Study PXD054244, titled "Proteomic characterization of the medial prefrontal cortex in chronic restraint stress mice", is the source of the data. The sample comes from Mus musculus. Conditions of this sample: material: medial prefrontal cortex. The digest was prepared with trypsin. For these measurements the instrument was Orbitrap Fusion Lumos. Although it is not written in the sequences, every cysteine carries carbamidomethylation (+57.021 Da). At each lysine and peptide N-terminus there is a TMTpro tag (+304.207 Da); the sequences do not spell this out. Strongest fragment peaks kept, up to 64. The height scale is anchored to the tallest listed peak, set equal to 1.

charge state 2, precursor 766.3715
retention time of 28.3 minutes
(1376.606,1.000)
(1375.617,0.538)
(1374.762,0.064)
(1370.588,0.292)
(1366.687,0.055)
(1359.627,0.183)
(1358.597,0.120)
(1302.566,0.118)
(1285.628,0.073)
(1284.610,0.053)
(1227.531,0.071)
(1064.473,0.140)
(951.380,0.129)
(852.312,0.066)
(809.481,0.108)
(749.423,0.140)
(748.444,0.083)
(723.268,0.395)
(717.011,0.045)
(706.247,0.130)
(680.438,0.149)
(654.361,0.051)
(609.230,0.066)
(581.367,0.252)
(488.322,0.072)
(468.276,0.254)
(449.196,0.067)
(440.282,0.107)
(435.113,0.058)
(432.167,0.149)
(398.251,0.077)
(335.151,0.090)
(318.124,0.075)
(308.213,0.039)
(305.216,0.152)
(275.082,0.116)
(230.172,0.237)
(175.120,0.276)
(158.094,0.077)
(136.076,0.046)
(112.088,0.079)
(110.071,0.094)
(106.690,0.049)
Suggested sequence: YLVENCNCR (prob. 65%); YIVENCNCR (prob. 30%)
Measured neutral mass: 1530.728 Da
Fragment matches (best match): imm(R-NH3) at 112.09 | imm(Y) at 136.08 | y1-NH3 at 158.09 | y1 at 175.12 | internal NC at 275.08 | cleaved tag at 305.22 | y2-NH3 at 318.12 | y2 at 335.15 | y3-NH3 at 432.17 | internal CNC at 435.11 | a1 at 440.28 | y3 at 449.20 | b1 at 468.28 | b2 at 581.37 | y4 at 609.23 | b3 at 680.44 | y5-NH3 at 706.25 | y5 at 723.27 | b4 at 809.48 | y6 at 852.31 | y7 at 951.38 | y8 at 1064.47